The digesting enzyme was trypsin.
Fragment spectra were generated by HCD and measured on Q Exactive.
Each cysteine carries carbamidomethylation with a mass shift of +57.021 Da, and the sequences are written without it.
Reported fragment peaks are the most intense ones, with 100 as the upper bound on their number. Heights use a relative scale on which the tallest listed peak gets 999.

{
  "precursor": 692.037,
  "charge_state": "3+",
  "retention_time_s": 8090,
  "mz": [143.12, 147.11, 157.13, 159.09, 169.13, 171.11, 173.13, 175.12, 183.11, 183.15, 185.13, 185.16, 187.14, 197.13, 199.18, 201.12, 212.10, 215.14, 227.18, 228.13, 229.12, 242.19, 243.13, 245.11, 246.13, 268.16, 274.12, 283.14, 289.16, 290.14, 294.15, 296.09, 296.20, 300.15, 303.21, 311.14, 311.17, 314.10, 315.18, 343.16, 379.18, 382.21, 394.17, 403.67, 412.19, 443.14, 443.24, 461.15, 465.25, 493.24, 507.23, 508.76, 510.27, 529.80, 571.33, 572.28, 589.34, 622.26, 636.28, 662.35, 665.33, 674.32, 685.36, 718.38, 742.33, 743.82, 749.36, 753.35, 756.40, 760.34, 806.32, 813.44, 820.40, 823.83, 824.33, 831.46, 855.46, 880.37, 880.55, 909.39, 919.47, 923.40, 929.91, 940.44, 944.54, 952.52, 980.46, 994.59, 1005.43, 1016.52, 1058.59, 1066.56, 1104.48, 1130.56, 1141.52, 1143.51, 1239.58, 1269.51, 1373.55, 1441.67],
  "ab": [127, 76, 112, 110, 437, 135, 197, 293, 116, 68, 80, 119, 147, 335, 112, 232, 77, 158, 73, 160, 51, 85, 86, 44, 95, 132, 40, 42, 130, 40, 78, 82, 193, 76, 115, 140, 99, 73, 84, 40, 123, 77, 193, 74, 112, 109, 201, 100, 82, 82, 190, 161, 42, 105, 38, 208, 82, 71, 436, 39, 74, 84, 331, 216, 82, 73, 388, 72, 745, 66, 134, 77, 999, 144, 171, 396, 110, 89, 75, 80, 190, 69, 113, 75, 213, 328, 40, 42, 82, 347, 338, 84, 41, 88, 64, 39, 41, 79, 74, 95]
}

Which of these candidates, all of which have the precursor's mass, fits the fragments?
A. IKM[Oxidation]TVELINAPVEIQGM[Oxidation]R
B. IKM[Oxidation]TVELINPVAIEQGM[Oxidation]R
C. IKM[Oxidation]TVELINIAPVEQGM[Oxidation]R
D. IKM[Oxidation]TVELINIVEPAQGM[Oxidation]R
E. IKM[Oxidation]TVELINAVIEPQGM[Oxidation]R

B, which is IKM[Oxidation]TVELINPVAIEQGM[Oxidation]R. Ion matches (b and y): 14 for A, 17 for B, 14 for C, 13 for D and 13 for E.

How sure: 99%
Identified fragments:
mz,ion
175.12,y1
379.18,y3
507.23,y4
636.28,y5
749.36,y6
820.40,y7
919.47,y8
1016.52,y9
508.76,y9^2
1130.56,y10
242.19,b2
589.34,b5
718.38,b6
831.46,b7
944.54,b8
1058.59,b9
529.80,b9^2
315.18,y3-CH4SO
443.24,y4-CH4SO
572.28,y5-CH4SO
685.36,y6-CH4SO
756.40,y7-CH4SO
952.52,y9-CH4SO
1066.56,y10-CH4SO
571.33,b5-H2O
813.44,b7-H2O
880.55,b8-CH4SO
994.59,b9-CH4SO
268.16,int(PVA)
311.17,int(NPV)
382.21,int(NPVA)